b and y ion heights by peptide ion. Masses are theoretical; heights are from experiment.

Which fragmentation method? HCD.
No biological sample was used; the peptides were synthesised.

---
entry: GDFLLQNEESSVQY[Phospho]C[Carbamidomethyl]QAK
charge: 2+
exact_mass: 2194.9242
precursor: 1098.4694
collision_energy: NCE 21
productMz: [147.113,320.124,346.208,433.208,506.239,546.292,674.351,749.269,788.394,825.827,877.327,882.369,917.436,938.911,976.396,1012.445,1046.479,1063.428,1133.511,1150.460,1279.502,1319.611,1408.545,1447.670,1522.588,1650.646]
intensity: [7,13,16,52,65,65,46,60,16,17,100,98,19,50,17,30,50,71,18,100,52,11,41,14,58,14]
ann: ["y1","b3","y3","b4","y4","b5","b6","y5","b7","y13++","y6","y14++","b8","y15++","y7","y16++","b9","y8","b10","y9","y10","b12","y11","b13","y12","y13"]

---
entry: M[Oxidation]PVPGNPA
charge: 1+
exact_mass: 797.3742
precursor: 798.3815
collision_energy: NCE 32
productMz: [187.108,245.095,301.151,344.164,455.225,554.293,612.281]
intensity: [26,38,10,64,100,5,11]
ann: ["y2","b2","y3","b3","y5","y6","b6"]

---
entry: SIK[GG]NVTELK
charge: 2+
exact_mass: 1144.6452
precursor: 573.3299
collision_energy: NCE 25
productMz: [147.113,201.123,260.197,389.239,443.261,473.272,490.287,529.814,557.304,589.356,656.373,703.398,757.420,886.463,945.536,999.547]
intensity: [18,23,24,10,29,100,22,14,6,10,8,55,5,9,73,10]
ann: ["y1","b2","y2","y3","b3","y7++","y4","y8++","b4","y5","b5","y6","b6","b7","y7","b8"]